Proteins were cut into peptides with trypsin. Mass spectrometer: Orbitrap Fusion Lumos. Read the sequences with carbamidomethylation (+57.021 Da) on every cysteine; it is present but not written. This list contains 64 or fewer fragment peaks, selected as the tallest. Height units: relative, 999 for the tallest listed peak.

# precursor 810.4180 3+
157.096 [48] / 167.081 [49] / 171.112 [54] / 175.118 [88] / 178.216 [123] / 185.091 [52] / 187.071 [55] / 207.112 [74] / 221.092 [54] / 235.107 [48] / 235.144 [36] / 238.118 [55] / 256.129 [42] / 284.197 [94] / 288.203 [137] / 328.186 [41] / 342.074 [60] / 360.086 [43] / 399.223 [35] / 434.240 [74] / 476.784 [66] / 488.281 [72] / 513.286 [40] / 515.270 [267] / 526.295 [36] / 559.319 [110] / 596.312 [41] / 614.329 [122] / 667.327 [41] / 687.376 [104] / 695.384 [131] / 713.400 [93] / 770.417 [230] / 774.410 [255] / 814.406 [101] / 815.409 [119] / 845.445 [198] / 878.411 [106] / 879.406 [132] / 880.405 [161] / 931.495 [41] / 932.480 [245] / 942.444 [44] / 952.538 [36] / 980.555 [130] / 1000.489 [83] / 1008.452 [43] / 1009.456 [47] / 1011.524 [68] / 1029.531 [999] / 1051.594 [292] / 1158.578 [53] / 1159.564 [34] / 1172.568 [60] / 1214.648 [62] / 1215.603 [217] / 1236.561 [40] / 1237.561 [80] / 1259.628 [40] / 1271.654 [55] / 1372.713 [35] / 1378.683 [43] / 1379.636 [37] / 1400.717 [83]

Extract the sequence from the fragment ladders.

The precursor at m/z 810.4180 with charge 3+ has a neutral mass of 2428.232 Da.

y ladder from the C-terminus, baseline water + proton = 19.018:
y1 175.118: +156.100 = R
y2 288.203: +113.085 = L/I
y4 488.281: +200.078 = a gap (could be A + E, in either order)
y5 559.319: +71.038 = A
y6 687.376: +128.057 = Q
y7 774.410: +87.034 = S
y8 845.445: +71.035 = A
y9 932.480: +87.035 = S
y10 1029.531: +97.051 = P
y11 1158.578: +129.047 = E
y12 1215.603: +57.025 = G
Last y ion to MH+: 1213.64 = an unresolved gap

b series, read from the N-terminus, beginning at a proton (1.007):
b(n) 513.286: +512.279 = an unresolved gap
b(n) 614.329: +101.043 = T
b(n) 713.400: +99.071 = V
b(n) 770.417: +57.017 = G
b(n) 980.555: +210.138 = a gap (could be L/I + P, in either order)
b(n) 1051.594: +71.039 = A
b(n) 1214.648: +163.054 = Y
b(n) 1400.717: +186.069 = a gap (could be W, or A + D, or E + G, in either order)

Reading, N- to C-terminus: [gap 512.279]TVG[gap 210.138]AYGEPSASQA[gap 200.078]LR (unresolved stretches are given as masses). L = Leu or Ile.

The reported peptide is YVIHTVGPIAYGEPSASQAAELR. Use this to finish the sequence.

The gap of 512.279 is YVIH, calculated 512.275.
The gap of 210.138 is PI, calculated 210.137.
The gap of 200.078 is AE, calculated 200.080.
Its calculated mass is 2428.239 Da, and the precursor gives 2428.232.

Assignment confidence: confident
Peak labels:
int VG: 157.096
int PS-H2O: 167.081
y1+: 175.118
int PS: 185.091
int GE: 187.071
int AY-CO: 207.112
int YG: 221.092
int AY: 235.107
a2+: 235.144
int PSA-H2O: 238.118
int PSA: 256.129
y2+: 288.203
b8++: 434.240
y4+: 488.281
b4+: 513.286
y10++: 515.270
b10++: 526.295
y5+: 559.319
b5-H2O+: 596.312
b5+: 614.329
y6+: 687.376
b6-H2O+: 695.384
b6+: 713.400
b7+: 770.417
y7+: 774.410
y8+: 845.445
y9+: 932.480
b9+: 980.555
y10-H2O+: 1011.524
y10+: 1029.531
b10+: 1051.594
y11+: 1158.578
b11+: 1214.648
y12+: 1215.603
b13+: 1400.717